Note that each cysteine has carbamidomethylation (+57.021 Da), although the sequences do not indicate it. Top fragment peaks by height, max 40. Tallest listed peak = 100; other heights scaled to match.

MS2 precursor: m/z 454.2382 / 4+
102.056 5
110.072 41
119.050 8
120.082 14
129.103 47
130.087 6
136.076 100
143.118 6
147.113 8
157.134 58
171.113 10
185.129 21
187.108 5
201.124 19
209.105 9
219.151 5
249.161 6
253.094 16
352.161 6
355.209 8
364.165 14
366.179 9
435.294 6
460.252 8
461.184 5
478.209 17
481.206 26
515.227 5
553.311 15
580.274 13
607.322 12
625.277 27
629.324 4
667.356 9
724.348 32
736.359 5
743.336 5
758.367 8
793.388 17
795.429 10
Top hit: DIHDVYYIKNPTHAK
Confidence in the match: 0.75
Could also be: DIHDVYYLKNPTHAK 0.25
Mass alone cannot separate the I and L versions.
Observed mass: 1812.924 Da
Fragment annotation, taking the likeliest candidate:
mz,ion
147.11,y(1) +K
355.21,y(3) +HA
553.31,y(5) +PT
667.36,y(6) +N
366.18,b(3) +DIH
481.21,b(4) +D
580.27,b(5) +V
743.34,b(6) +Y
129.10,y(1)-H2O
130.09,y(1)-NH3
201.12,a(2)
209.11,internal HA
253.09,internal HD
352.16,internal HDV
515.23,internal HDVY
110.07,imm H
136.08,imm Y

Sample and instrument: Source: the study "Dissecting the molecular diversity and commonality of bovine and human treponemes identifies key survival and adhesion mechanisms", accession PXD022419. Sample conditions: material: cell pellet. Cleavage enzyme: trypsin. Tandem mass spectra were obtained on Q Exactive.